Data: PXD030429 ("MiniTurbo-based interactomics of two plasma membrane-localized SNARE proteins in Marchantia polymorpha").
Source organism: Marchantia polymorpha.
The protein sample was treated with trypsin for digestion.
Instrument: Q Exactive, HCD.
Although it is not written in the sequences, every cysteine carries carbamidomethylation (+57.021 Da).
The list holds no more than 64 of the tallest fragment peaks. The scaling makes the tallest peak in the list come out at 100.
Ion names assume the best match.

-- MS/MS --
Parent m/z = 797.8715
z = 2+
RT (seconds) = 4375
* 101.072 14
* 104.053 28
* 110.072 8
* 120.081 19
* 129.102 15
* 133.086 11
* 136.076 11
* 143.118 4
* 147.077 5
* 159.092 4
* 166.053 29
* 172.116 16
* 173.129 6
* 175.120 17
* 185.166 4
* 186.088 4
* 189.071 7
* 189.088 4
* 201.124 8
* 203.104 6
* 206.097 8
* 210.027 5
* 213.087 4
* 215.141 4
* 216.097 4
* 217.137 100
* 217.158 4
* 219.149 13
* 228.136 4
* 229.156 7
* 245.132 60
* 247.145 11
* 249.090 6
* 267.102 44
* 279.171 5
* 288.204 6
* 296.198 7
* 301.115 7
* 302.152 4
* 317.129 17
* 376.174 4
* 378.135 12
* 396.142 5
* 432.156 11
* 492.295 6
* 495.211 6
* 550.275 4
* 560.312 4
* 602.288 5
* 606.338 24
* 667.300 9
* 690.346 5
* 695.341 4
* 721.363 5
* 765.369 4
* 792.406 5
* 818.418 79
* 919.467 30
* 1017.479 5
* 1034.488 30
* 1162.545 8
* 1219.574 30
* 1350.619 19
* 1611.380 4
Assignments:
101.07,imm. Q
104.05,imm. M
120.08,imm. F
175.12,y1
186.09,int. GQ
189.07,int. MG
213.09,int. PD
217.14,a2
245.13,b2
288.20,y2
301.12,int. GQD
302.15,int. IMG
317.13,int. MGQ
376.17,b3
432.16,int. MGQD
492.30,y4
606.34,y5
667.30,y12-17^2
721.36,y6
818.42,y7
919.47,y8
1034.49,y9
1162.55,y10
1219.57,y11
1350.62,y12
Proposed peptide: MIMGQDTPDNGFLR
ID confidence: 99%
Elemental formula: C67H107N19O22S2 | Intensity explained: 63% | Bonds covered: 11 of 13 | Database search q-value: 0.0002 | Protein match: ABC transporter domain-containing protein (AXG93_531s1170, A0A176VP08) | Protein positions: 470-483 | Taxon: Marchantia polymorpha | Measured neutral mass: 1593.728 Da | Stretches of unproven order: M1-I2, G11-F12